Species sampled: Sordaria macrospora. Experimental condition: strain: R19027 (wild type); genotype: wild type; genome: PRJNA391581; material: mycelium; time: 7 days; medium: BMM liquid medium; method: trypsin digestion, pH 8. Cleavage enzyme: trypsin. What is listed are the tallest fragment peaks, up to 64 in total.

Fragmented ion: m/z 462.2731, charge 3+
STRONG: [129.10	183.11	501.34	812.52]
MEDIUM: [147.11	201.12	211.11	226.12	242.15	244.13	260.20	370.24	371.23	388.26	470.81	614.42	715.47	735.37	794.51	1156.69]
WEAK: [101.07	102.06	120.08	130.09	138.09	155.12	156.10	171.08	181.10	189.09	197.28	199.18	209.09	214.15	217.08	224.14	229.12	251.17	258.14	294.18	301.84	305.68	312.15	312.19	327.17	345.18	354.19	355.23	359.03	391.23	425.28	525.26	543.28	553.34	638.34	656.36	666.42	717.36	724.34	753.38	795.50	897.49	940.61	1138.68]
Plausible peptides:
  EVTDKPTLIQLK	confident, 99%
Modifications: none; Chemical formula: C62H109N15O20; Calculated monoisotopic mass: 1383.7973 Da; Bond coverage: 9 of 11; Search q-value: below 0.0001; Order taken from the database: E1-V2, T3-D4
Fragment matches:
| m/z | ion |
|---|---|
| 101.07 | imm Q |
| 102.06 | a1 |
| 129.10 | y1-H2O |
| 130.09 | y1-NH3 |
| 147.11 | y1 |
| 189.09 | int TD-CO |
| 201.12 | a2 |
| 211.11 | b2-H2O |
| 214.15 | int IQ-CO |
| 217.08 | int TD |
| 229.12 | b2 |
| 242.15 | int IQ |
| 244.13 | int DK |
| 251.17 | y4^2 |
| 260.20 | y2 |
| 294.18 | int PTL-H2O |
| 312.15 | b3-H2O |
| 312.19 | int PTL |
| 327.17 | b6-NH3^2 |
| 345.18 | int TDK |
| 355.23 | int LIQ |
| 370.24 | y3-H2O |
| 371.23 | y3-NH3 |
| 388.26 | y3 |
| 470.81 | y8^2 |
| 501.34 | y4 |
| 553.34 | int PTLIQ |
| 614.42 | y5 |
| 666.42 | int PTLIQL |
| 715.47 | y6 |
| 753.38 | b7-H2O |
| 794.51 | y7-H2O |
| 795.50 | y7-NH3 |
| 812.52 | y7 |
| 940.61 | y8 |
| 1138.68 | y10-H2O |
| 1156.69 | y10 |